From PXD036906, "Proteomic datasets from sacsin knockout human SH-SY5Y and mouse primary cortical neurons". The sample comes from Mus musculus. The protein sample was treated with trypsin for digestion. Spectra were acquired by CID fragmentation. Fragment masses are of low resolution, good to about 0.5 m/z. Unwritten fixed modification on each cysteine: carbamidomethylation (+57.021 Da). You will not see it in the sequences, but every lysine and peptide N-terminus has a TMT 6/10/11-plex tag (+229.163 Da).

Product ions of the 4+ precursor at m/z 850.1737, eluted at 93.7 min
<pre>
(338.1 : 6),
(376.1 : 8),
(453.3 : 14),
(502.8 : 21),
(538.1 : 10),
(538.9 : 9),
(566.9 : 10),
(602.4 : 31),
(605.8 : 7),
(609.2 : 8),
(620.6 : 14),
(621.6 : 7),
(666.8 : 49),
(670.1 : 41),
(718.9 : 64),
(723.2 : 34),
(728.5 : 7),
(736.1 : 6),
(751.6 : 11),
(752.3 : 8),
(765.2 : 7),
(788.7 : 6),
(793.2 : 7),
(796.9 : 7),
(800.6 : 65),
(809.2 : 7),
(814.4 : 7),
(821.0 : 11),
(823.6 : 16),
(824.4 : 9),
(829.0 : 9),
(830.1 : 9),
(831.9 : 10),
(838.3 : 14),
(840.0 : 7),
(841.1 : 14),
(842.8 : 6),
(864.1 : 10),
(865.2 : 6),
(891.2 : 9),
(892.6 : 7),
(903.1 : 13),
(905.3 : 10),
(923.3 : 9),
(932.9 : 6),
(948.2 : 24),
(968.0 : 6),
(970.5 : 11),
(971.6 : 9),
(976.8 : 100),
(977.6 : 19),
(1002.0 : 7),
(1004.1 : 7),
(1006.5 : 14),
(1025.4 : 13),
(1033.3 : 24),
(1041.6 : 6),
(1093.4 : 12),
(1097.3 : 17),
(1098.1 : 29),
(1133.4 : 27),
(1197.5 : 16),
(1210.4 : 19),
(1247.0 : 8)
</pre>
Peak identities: 976.8: y17 2+, 1098.1: y19 2+ +EL, 1133.4: y20 2+ +A, 1197.5: y21 2+ +Q, 1247.0: y22 2+ +V, 831.9: y22 3+, 602.4: b10 2+, 666.8: b11 2+ +E, 968.0: y17-H2O 2+, 800.6: b14-H2O 2+ or y14-H2O 2+, 891.2: b15 2+ or y15 2+, 1033.3: y28 3+ or y18 2+
Best candidate: ALLGSYAVQAELGDYDAEEHVGNYVSELR (very likely)
Modified residues: only the fixed ones | Monoisotopic mass: 3396.6677 Da | Precursor error: -0.6 ppm | Matched intensity: 37% | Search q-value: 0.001 | From protein: Band 4.1-like protein 1 (Epb41l1, Q9Z2H5) | Position in protein: 213-241 | Organism: Mus musculus | Cleavage: one end was not made by the enzyme